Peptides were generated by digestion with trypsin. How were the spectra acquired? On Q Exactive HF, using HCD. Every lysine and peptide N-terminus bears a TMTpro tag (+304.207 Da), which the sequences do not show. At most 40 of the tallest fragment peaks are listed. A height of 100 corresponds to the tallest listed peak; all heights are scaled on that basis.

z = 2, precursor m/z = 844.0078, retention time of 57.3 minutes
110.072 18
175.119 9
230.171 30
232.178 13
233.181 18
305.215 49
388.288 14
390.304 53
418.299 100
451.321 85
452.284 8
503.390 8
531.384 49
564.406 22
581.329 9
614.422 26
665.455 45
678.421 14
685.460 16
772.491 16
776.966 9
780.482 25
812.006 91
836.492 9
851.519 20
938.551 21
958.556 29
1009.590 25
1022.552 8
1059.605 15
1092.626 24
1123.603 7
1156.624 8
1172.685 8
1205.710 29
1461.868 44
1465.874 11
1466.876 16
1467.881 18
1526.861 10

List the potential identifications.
{"ILM(+15.99)ASADTLK": "confident"}

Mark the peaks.
  418.299 b1
  812.006 parent-CH4SO++
  451.321 y1
  390.304 a1
  305.215 tag ion
  531.384 b2
  665.455 y3
  958.556 b7-CH4SO
  1205.710 y9-CH4SO
  614.422 b3-CH4SO
  780.482 y4
  1009.590 y7
  1092.626 y8-CH4SO
  564.406 y2
  938.551 y6
  851.519 y5
  772.491 b5-CH4SO
  685.460 b4-CH4SO
  1059.605 b8-CH4SO
  678.421 b3
  836.492 b5
  1022.552 b7
  1172.685 b9-CH4SO
  503.390 a2
  1156.624 y8
  1123.603 b8

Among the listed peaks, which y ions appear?
y1, y2, y3, y4, y5, y6, y7 and y8.

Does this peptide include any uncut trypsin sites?
Missed sites: 0.

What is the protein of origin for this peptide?
Titin (Ttn, A2ASS6), residues 3967 to 3976.

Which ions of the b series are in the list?
b1, b2, b3, b5, b7 and b8.